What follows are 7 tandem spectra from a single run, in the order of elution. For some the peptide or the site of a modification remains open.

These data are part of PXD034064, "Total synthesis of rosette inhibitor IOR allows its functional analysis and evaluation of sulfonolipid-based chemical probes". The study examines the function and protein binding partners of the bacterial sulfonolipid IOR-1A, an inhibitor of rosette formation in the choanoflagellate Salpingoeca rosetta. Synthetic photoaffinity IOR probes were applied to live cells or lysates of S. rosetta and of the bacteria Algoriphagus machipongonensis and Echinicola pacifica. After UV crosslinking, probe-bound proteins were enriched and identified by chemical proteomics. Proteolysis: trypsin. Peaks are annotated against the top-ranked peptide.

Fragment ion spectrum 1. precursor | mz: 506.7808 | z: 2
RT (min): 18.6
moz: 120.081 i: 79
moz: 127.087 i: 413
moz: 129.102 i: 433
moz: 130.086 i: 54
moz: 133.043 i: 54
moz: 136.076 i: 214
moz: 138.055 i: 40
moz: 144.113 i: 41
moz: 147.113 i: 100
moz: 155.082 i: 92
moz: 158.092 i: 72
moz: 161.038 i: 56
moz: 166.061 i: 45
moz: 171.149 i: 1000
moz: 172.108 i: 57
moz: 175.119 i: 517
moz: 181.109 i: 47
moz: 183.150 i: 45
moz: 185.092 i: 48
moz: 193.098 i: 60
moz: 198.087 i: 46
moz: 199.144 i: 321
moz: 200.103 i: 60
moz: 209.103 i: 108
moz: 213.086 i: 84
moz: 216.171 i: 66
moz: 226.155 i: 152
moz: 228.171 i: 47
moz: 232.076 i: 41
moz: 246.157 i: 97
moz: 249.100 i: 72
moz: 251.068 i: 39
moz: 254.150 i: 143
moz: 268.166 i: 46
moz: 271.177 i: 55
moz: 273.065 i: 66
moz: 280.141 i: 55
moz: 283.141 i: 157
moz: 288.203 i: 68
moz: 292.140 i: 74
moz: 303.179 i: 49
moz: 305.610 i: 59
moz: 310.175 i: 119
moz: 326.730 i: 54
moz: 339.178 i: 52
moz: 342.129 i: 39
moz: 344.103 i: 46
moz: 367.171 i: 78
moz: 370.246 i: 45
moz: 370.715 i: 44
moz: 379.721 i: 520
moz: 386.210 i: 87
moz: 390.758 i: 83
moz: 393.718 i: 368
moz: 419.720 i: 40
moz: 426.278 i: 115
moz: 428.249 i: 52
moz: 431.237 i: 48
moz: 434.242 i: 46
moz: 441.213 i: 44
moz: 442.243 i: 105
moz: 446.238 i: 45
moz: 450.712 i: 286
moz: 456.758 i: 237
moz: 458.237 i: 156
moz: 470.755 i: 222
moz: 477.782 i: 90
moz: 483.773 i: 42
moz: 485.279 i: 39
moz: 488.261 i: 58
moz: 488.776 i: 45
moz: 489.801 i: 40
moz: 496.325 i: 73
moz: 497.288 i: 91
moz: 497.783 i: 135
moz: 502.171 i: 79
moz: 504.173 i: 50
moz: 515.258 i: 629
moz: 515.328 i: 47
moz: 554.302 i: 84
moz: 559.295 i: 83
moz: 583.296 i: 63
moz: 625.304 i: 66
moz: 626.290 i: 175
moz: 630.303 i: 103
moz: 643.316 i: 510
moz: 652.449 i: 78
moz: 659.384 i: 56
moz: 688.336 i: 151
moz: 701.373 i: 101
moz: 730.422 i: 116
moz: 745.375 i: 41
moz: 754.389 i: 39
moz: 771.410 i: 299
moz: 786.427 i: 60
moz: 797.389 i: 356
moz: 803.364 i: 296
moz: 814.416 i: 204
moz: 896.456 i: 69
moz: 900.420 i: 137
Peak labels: 158.092 is y1-NH3, 171.149 is a2, 175.119 is y1, 199.144 is b2, 283.141 is internal QGP, 370.246 is b3, 441.213 is y4-NH3, 458.237 is y4, 515.258 is y5, 625.304 is y6-H2O, 626.290 is y6-NH3, 643.316 is y6, 797.389 is y7-NH3, 814.416 is y7, 896.456 is y8-NH3
Candidate: VVK(carb)QGPGER (90%)
Chemical formula: C42H73N15O14; Bond coverage: 5 of 8; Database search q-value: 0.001; Neutral mass: 1011.547 Da

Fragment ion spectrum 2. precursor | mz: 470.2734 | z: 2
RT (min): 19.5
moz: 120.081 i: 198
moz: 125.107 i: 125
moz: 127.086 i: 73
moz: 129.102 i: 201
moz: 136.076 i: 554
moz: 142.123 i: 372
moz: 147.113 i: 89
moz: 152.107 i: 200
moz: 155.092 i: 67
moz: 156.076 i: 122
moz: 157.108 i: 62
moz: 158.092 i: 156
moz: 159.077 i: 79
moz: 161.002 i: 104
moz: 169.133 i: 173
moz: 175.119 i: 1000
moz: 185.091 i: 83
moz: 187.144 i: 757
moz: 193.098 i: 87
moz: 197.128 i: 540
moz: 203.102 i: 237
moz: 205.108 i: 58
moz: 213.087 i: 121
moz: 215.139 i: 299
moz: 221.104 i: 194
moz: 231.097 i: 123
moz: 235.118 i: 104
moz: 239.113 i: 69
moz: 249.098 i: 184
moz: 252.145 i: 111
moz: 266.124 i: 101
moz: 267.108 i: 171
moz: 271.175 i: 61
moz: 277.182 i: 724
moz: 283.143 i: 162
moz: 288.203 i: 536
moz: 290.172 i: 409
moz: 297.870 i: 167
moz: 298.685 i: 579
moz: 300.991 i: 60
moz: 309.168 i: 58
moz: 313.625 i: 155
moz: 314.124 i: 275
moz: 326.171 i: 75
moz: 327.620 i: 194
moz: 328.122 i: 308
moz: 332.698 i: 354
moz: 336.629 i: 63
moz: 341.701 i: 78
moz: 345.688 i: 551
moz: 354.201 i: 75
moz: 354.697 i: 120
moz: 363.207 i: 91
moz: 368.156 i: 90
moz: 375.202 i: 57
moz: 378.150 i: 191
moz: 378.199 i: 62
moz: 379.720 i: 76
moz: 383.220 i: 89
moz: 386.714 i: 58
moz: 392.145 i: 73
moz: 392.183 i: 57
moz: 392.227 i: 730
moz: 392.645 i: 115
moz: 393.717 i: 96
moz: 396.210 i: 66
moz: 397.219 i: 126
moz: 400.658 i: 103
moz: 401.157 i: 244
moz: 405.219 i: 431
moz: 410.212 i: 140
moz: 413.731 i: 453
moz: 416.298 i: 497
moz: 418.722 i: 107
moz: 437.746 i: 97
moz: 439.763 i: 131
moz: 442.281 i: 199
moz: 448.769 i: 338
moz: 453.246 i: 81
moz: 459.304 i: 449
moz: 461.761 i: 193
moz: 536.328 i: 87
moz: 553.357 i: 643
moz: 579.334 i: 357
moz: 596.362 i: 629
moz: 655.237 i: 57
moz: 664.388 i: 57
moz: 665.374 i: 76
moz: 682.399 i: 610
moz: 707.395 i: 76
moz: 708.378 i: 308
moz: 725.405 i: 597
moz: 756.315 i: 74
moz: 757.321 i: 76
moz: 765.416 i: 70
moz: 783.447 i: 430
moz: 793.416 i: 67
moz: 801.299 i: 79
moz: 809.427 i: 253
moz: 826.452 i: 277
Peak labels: 157.108 is y1-H2O, 158.092 is y1-NH3, 175.119 is y1, 187.144 is a2, 197.128 is b2-H2O, 203.102 is internal TE-CO, 213.087 is internal TE-H2O, 215.139 is b2, 231.097 is internal TE, 239.113 is internal EH-CO, 249.098 is internal EH-H2O, 267.108 is internal EH, 271.175 is y2-NH3, 288.203 is y2, 290.172 is y4-NH3++, 298.685 is y4++, 309.168 is internal HK(carb), 326.171 is b3-H2O, 354.201 is y5-H2O++, 354.697 is y5-NH3++, 363.207 is y5++, 368.156 is internal TEH, 383.220 is b6++, 405.219 is y6-NH3++, 413.731 is y6++, 442.281 is y3-NH3, 459.304 is y3, 461.761 is parent-NH3++, 579.334 is y4-NH3, 596.362 is y4, 707.395 is y5-H2O, 708.378 is y5-NH3, 725.405 is y5, 809.427 is y6-NH3, 826.452 is y6
Candidate: LTEHK(carb)LR (90%)
Chemical formula: C40H70N14O12; Bond coverage: 6 of 6; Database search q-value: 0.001; From protein: Nuclear pore protein (PTSG_11587, F2TWJ9); Location: 693-699; Neutral mass: 938.532 Da

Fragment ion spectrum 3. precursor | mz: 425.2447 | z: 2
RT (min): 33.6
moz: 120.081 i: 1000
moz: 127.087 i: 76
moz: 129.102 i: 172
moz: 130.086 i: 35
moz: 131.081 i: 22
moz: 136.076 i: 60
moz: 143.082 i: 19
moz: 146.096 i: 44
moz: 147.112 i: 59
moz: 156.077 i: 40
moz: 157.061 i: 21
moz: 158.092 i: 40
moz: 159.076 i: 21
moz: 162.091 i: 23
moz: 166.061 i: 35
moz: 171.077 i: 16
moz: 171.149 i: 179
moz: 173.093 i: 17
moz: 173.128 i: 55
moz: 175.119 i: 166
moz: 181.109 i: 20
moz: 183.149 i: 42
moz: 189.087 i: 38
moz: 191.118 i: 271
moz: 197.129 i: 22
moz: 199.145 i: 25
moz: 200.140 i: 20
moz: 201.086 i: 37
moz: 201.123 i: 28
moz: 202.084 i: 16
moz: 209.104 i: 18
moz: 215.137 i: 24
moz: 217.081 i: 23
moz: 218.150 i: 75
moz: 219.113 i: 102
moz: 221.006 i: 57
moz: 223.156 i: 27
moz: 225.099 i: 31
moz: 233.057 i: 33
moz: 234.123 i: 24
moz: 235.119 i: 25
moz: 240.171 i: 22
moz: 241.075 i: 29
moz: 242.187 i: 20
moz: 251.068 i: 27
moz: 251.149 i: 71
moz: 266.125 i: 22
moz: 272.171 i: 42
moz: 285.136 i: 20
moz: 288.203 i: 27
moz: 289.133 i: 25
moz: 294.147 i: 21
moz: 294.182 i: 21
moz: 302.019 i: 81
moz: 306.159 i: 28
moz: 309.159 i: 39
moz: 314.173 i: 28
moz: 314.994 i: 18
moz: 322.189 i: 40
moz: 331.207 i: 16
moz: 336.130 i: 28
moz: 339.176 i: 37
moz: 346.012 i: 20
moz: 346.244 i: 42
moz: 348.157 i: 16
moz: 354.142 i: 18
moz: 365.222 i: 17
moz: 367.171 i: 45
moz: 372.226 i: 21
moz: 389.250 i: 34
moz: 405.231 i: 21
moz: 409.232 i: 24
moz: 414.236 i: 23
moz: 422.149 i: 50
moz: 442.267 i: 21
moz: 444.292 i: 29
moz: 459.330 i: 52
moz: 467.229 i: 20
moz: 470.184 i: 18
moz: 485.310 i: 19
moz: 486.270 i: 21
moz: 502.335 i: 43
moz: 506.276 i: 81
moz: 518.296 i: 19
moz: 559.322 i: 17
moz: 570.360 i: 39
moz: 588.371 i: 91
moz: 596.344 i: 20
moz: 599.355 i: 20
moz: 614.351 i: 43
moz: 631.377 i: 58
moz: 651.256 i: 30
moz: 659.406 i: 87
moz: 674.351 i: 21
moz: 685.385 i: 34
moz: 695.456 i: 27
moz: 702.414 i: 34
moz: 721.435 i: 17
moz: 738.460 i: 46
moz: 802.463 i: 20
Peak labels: 120.081 is imm. F, 129.102 is y1-H2O, 130.086 is y1-NH3, 147.112 is y1, 191.118 is a2, 200.140 is y2-H2O, 201.123 is y2-NH3, 218.150 is y2, 219.113 is b2, 314.173 is internal AEL, 348.157 is b3, 372.226 is y3-NH3, 389.250 is y3, 414.236 is internal ELK(carb), 485.310 is y4-NH3, 502.335 is y4, 614.351 is y5-NH3, 631.377 is y5, 685.385 is y6-NH3, 702.414 is y6
Candidate: FAELK(carb)AK (90%)
Chemical formula: C39H64N10O11; Bond coverage: 6 of 6; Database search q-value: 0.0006; From protein: Starch branching enzyme II (PTSG_00284, F2TW18); Location: 57-63; Neutral mass: 848.475 Da

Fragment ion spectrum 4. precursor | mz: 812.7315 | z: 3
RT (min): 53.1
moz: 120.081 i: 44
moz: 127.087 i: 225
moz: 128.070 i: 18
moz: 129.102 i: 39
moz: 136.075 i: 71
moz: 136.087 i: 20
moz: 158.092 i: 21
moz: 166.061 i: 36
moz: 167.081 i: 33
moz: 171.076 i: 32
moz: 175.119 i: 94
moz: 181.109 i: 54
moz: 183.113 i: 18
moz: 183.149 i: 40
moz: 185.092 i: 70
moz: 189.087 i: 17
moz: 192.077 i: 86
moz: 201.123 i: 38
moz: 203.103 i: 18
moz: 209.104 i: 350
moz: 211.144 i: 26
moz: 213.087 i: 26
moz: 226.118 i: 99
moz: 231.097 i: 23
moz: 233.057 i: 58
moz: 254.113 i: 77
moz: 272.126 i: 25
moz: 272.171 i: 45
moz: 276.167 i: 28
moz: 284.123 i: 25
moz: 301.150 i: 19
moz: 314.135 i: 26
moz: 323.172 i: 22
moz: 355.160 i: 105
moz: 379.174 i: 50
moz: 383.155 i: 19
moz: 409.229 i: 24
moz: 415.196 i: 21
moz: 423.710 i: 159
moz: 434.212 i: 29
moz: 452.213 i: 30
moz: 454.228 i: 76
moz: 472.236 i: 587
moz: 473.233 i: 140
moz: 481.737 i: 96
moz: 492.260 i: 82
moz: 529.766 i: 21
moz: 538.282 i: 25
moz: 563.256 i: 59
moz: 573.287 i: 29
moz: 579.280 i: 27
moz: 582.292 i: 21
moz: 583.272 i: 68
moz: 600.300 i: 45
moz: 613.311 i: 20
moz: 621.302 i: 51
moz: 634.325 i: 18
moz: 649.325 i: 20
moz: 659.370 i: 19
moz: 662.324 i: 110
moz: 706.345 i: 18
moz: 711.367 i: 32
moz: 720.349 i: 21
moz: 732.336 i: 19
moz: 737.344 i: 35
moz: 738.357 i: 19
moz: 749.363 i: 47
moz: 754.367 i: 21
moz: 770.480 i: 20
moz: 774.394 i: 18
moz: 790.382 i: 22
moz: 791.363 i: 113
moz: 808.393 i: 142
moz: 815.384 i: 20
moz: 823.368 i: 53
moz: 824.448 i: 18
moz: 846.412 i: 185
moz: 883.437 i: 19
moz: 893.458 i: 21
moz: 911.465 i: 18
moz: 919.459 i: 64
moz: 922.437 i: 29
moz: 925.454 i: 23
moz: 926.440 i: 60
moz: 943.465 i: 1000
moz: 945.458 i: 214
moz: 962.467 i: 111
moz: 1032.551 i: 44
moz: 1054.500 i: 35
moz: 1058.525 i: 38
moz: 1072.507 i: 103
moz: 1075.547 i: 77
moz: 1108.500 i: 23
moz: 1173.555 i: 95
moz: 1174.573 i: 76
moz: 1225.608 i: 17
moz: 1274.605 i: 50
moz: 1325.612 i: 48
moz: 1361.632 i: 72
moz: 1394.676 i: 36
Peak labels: 158.092 is y1-NH3, 171.076 is internal ST-H2O, 175.119 is y1, 181.109 is a2, 183.113 is internal LS-H2O, 185.092 is internal TT-H2O, 189.087 is internal ST, 201.123 is internal LS, 203.103 is internal TT, 209.104 is b2, 213.087 is internal TE-H2O, 226.118 is internal PQ, 231.097 is internal TE, 276.167 is y2, 301.150 is internal EK[+43.0058], 323.172 is internal PPQ, 355.160 is internal PQE, 379.174 is y3, 415.196 is y7-NH3++, 423.710 is y7++, 434.212 is b4, 452.213 is internal EPPQ, 454.228 is internal PQEV, 472.236 is y8++, 481.737 is b8++, 492.260 is y4, 529.766 is b9-NH3++, 538.282 is b9++, 563.256 is b5, 573.287 is b10-NH3++, 583.272 is internal PQEVE, 621.302 is y5, 634.325 is a6, 662.324 is b6, 732.336 is y6-NH3, 738.357 is b13-H2O++, 749.363 is y6, 754.367 is internal PQEVEK[+43.0058], 791.363 is b7, 846.412 is y7, 925.454 is y8-H2O, 926.440 is y8-NH3, 943.465 is y8, 962.467 is b8, 1054.500 is y9-H2O, 1058.525 is b9-NH3, 1072.507 is y9, 1075.547 is b9, 1173.555 is y10, 1174.573 is y20-NH3++, 1274.605 is y11, 1361.632 is y12
Candidate: AHPQEVEK[+43.0058]LSTTEPPQELCTR (40%)
Neutral mass: 2435.173 Da

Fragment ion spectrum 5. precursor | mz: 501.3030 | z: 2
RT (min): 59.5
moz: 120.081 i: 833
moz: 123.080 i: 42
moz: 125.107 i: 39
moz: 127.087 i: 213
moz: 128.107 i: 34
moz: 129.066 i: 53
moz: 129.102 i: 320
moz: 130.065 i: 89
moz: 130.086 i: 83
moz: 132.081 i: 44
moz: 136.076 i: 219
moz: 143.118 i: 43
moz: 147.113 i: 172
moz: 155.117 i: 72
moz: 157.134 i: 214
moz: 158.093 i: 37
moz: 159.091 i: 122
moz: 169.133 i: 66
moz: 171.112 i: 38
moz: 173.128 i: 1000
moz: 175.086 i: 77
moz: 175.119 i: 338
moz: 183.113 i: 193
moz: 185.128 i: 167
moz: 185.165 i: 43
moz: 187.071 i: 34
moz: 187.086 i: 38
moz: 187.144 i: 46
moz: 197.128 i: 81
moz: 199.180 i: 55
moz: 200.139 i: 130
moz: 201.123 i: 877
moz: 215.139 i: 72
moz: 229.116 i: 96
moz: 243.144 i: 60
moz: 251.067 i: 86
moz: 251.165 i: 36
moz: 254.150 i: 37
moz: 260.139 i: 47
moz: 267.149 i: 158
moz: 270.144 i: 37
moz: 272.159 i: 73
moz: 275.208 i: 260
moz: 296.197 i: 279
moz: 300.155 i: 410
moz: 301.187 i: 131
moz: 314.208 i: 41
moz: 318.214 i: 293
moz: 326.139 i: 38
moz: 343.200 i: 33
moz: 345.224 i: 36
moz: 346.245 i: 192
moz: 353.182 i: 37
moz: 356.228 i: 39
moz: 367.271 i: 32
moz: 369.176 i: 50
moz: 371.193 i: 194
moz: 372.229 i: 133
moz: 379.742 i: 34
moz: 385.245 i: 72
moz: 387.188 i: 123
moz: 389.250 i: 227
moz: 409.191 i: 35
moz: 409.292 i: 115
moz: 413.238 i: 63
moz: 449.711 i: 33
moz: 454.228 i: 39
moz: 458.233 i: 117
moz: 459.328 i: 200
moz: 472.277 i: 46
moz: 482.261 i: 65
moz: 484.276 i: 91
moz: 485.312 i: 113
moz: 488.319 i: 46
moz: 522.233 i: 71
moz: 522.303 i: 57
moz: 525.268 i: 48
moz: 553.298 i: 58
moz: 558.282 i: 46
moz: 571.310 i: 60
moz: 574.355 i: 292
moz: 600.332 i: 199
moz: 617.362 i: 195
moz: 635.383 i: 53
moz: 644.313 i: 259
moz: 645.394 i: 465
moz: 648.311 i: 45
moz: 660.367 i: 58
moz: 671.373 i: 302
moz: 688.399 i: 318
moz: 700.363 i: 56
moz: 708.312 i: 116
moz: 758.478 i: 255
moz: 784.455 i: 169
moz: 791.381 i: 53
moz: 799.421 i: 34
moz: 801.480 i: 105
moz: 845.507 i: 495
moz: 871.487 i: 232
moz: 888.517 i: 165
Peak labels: 129.102 is y1-H2O, 130.086 is y1-NH3, 147.113 is y1, 173.128 is a2, 183.113 is b2-H2O, 201.123 is b2, 254.150 is internal SLA-H2O, 272.159 is internal SLA, 296.197 is b3-H2O, 300.155 is internal LAD, 301.187 is y2-NH3, 314.208 is b3, 318.214 is y2, 356.228 is internal LAK(carb), 371.193 is internal ADLA, 385.245 is b4, 387.188 is internal SLAD, 389.250 is y3, 413.238 is internal LADL, 482.261 is b5-H2O, 485.312 is y4-NH3, 600.332 is y5-NH3, 617.362 is y5, 671.373 is y6-NH3, 688.399 is y6, 784.455 is y7-NH3, 801.480 is y7, 871.487 is y8-NH3, 888.517 is y8
Candidate: ISLADLAK(carb)K (90%)
Chemical formula: C44H80N12O14; Bond coverage: 7 of 8; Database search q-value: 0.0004; From protein: Proteasome 26S non-ATPase subunit 3 (PTSG_02100, F2U2M6); Location: 379-387; Neutral mass: 1000.591 Da

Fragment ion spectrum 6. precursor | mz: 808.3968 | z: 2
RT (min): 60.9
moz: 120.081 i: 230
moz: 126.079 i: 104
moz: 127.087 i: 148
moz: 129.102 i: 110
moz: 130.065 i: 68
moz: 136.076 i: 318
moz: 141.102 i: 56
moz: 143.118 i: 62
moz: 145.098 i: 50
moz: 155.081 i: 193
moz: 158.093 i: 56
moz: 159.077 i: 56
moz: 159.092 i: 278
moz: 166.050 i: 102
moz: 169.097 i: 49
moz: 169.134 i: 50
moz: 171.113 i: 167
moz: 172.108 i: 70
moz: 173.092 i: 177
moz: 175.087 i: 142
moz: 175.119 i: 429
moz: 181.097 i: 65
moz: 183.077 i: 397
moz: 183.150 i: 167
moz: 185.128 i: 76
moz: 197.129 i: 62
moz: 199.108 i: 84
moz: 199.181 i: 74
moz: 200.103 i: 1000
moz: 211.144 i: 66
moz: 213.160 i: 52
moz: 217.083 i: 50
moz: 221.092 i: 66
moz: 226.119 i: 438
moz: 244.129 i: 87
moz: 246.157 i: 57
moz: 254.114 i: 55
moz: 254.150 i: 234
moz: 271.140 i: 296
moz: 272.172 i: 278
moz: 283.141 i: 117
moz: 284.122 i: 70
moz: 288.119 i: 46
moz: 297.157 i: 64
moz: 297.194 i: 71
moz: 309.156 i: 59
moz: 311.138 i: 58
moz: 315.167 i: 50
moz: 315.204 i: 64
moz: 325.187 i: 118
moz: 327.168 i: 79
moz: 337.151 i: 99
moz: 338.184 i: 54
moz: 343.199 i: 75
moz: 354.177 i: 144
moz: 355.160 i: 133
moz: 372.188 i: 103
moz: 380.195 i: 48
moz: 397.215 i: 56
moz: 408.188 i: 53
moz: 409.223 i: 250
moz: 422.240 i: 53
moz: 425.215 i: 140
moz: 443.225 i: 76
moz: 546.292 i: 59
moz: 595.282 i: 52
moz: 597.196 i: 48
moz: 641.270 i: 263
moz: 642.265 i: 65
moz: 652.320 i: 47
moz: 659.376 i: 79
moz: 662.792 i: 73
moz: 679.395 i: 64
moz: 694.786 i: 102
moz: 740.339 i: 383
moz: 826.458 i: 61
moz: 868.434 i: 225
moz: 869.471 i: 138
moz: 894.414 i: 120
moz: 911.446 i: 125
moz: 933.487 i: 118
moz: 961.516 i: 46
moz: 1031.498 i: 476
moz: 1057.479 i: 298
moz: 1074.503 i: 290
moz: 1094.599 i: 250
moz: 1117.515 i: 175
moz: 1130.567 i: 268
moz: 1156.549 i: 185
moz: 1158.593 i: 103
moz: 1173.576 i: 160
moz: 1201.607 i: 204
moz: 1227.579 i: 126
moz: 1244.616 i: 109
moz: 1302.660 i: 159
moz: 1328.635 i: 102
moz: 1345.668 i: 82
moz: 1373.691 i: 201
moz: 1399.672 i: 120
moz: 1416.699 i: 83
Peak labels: 136.076 is imm. Y, 143.118 is internal AV-CO, 145.098 is internal AT-CO, 155.081 is internal AT-H2O, 158.093 is y1-NH3, 171.113 is internal AV, 172.108 is a2, 173.092 is internal AT, 175.119 is y1, 183.077 is b2-NH3, 200.103 is b2, 226.119 is internal ATA-H2O, 244.129 is internal ATA, 246.157 is y2, 254.114 is b3-NH3, 271.140 is b3, 343.199 is internal ATAV, 354.177 is b4-H2O, 355.160 is b4-NH3, 372.188 is b4, 409.223 is y3, 425.215 is b5-H2O, 443.225 is b5, 595.282 is b11-H2O++, 641.270 is y5, 740.339 is y6, 894.414 is y7-NH3, 911.446 is y7, 1057.479 is y8-NH3, 1074.503 is y8, 1156.549 is y9-NH3, 1173.576 is y9, 1227.579 is y10-NH3, 1244.616 is y10, 1328.635 is y11-NH3, 1345.668 is y11, 1399.672 is y12-NH3, 1416.699 is y12
Candidate: AQATAVYK[+43.0058]VCEYAR (40%)
Neutral mass: 1614.779 Da

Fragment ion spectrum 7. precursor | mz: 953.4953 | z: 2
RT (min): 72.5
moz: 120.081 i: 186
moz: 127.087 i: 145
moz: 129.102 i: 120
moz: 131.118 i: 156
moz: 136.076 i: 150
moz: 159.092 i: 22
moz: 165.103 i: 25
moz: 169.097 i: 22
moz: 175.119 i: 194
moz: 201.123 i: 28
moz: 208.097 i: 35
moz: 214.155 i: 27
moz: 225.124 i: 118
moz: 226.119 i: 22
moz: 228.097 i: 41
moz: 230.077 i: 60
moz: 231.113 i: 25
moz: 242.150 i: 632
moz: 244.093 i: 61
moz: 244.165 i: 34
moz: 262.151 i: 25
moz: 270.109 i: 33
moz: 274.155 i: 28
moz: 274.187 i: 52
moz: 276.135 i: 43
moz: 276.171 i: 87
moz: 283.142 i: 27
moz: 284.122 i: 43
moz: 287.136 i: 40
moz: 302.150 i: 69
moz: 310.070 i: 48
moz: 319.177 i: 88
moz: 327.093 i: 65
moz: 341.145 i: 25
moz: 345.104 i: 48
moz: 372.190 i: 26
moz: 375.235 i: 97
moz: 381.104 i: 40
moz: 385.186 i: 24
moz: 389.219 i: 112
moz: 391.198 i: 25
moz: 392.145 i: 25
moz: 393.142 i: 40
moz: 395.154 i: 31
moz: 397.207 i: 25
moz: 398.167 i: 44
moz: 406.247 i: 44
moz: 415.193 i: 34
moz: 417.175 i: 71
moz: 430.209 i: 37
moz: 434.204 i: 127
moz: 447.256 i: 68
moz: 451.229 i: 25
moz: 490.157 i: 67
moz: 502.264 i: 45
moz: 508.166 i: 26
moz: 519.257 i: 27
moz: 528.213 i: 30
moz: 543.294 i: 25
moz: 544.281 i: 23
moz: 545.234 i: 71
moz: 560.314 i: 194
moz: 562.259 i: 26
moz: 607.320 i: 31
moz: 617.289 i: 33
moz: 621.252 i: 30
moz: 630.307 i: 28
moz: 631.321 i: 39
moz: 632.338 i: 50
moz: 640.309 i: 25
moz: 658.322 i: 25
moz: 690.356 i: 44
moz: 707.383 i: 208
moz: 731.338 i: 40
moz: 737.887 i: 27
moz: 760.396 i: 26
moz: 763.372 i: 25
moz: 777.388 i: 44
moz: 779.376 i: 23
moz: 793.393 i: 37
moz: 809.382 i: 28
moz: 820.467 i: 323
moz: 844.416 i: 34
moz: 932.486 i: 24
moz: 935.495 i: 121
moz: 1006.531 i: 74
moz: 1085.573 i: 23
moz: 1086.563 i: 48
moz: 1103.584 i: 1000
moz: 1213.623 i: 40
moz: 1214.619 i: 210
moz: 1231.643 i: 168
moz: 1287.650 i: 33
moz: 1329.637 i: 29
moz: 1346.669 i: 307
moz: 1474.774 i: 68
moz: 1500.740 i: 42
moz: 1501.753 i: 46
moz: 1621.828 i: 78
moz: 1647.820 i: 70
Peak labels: 120.081 is imm. F, 169.097 is internal PA, 175.119 is y1, 201.123 is internal TV, 214.155 is a2, 225.124 is b2-NH3, 226.119 is internal QP, 242.150 is b2, 244.093 is internal DQ, 274.187 is y2, 276.135 is internal QF, 284.122 is internal PAD, 287.136 is internal K(carb)D, 319.177 is internal FK(carb), 341.145 is internal DQP, 372.190 is b3-NH3, 375.235 is y3, 389.219 is b3, 397.207 is internal PADI, 415.193 is internal K(carb)DQ, 434.204 is internal FK(carb)D, 543.294 is b4-NH3, 560.314 is b4, 562.259 is internal QFK(carb)D, 607.320 is y11-H2O++, 658.322 is b5-NH3, 690.356 is y6-NH3, 707.383 is y6, 820.467 is y7, 935.495 is y8, 1006.531 is y9, 1085.573 is y10-H2O, 1086.563 is y10-NH3, 1103.584 is y10, 1213.623 is y11-H2O, 1214.619 is y11-NH3, 1231.643 is y11, 1329.637 is b11-NH3, 1346.669 is b11, 1500.740 is y13-NH3, 1501.753 is y13-NH3 iso1, 1647.820 is y14-NH3
Candidate: IQFK(carb)DQPADIFGQTVR (90%)
Chemical formula: C85H132N24O26; Bond coverage: 13 of 15; From protein: Glucose-6-phosphate 1-dehydrogenase (PTSG_02253, F2U1N2); Location: 285-300; Neutral mass: 1904.976 Da